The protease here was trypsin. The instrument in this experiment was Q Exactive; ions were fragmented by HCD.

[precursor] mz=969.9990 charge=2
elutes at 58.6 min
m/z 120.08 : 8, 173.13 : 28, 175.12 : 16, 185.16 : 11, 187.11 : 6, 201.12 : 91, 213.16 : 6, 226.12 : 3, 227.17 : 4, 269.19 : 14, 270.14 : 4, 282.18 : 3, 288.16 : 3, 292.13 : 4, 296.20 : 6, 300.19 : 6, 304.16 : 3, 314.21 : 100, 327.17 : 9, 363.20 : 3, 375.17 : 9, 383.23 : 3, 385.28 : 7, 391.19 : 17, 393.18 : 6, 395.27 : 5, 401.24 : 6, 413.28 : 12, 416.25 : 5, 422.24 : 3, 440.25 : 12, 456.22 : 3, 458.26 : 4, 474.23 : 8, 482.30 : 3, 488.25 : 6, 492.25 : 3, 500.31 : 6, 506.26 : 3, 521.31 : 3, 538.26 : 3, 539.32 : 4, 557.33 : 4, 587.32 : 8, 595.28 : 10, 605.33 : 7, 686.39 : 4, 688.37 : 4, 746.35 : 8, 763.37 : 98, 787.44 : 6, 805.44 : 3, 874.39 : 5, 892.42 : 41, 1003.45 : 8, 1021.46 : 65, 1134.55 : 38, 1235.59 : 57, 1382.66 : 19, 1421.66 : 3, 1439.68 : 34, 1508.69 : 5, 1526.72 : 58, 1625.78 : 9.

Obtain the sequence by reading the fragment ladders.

Neutral precursor mass: 1937.983 Da, from m/z 969.9990 at charge 2+.

The y ladder begins at 19.018 (water plus a proton) and is read from the C-terminus:
y1 175.12: +156.10 = R
y2 304.16: +129.04 = E
y3 391.19: +87.03 = S
y4 538.26: +147.07 = F
y5 595.28: +57.02 = G
y7 763.37: +168.09 = a gap that fits A + P (order open)
y8 892.42: +129.05 = E
y9 1021.46: +129.04 = E
y10 1134.55: +113.09 = L/I
y11 1235.59: +101.04 = T
y12 1382.66: +147.07 = F
y13 1439.68: +57.02 = G
y14 1526.72: +87.04 = S
y15 1625.78: +99.06 = V
From the last y ion up to MH+: 313.21 = a gap of unknown composition

b ions, from the N-terminus, starting at a proton (1.007):
b2 201.12: +200.11 = a gap that fits L/I + S, or T + V (order open)
b3 314.21: +113.09 = L/I
b4 413.28: +99.07 = V
b5 500.31: +87.03 = S
b6 557.33: +57.02 = G
b8 805.44: +248.11 = a gap that fits F + T (order open)

Reading, N- to C-terminus: <gap 200.11>LVSGFTLEE<gap 168.09>GFSER (unresolved stretches are given as masses). L = Leu or Ile.

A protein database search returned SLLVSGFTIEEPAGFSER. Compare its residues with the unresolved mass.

SL weighs 200.116, for the gap of 200.11.
PA weighs 168.090, for the gap of 168.09.
Calculated mass 1937.973 Da; observed 1937.983 Da.

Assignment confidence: high, 99%
Interpreted peaks:
120.08  imm(F)
173.13  a2
175.12  y1
185.16  internal LV-CO
187.11  internal VS
201.12  b2
213.16  internal LV
226.12  internal PAG
227.17  internal LL
282.18  internal LVS-H2O
292.13  internal SGF
296.20  b3-H2O
300.19  internal LVS
304.16  y2
314.21  b3
385.28  a4
391.19  y3
393.18  internal SGFT
395.27  b4-H2O
413.28  b4
482.30  b5-H2O
500.31  b5
538.26  y4
539.32  b6-H2O
557.33  b6
595.28  y5
686.39  b7-H2O
746.35  y7-NH3
763.37  y7
787.44  b8-H2O
805.44  b8
892.42  y8
1003.45  y9-H2O
1021.46  y9
1134.55  y10
1235.59  y11
1382.66  y12
1421.66  y13-H2O
1439.68  y13
1508.69  y14-H2O
1526.72  y14
1625.78  y15